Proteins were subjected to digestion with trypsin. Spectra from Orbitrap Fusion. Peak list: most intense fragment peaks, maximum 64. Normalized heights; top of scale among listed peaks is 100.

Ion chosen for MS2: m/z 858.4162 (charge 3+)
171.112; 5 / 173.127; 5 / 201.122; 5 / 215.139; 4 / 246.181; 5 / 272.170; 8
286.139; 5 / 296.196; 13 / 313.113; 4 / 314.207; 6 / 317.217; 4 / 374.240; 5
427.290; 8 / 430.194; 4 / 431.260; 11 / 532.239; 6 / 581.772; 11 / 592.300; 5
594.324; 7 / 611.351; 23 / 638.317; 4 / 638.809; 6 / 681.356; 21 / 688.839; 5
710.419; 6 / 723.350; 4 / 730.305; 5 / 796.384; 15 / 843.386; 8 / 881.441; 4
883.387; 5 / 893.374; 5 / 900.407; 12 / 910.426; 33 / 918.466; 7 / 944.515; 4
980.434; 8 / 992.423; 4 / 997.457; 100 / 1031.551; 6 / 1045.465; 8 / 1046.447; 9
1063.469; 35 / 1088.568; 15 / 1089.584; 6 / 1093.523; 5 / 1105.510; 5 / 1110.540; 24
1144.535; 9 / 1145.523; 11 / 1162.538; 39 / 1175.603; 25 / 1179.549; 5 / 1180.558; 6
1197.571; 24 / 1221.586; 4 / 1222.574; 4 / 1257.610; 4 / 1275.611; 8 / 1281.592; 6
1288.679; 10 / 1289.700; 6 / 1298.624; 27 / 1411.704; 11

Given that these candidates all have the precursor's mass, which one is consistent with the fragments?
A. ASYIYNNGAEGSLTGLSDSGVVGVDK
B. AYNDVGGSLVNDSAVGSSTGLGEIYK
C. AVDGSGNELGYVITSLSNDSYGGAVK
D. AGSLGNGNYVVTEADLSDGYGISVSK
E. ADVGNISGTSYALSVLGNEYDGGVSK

Answer: C

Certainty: 99%
Fragment assignments:
mz,ion
246.18,y2
317.22,y3
374.24,y4
431.26,y5
594.32,y6
681.36,y7
796.38,y8
910.43,y9
997.46,y10
1110.54,y11
1197.57,y12
1298.62,y13
1411.70,y14
171.11,b2
286.14,b3
430.19,b5
730.31,b8
843.39,b9
900.41,b10
1063.47,b11
1162.54,b12
1275.61,b13
980.43,y10-NH3
1093.52,y11-NH3
1179.55,y12-H2O
1180.56,y12-NH3
1281.59,y13-NH3
883.39,b10-NH3
1045.47,b11-H2O
1046.45,b11-NH3
1145.52,b12-NH3
1257.61,b13-H2O
173.13,SL-CO internal
201.12,SL internal
215.14,IT internal
296.20,VIT-H2O internal
314.21,VIT internal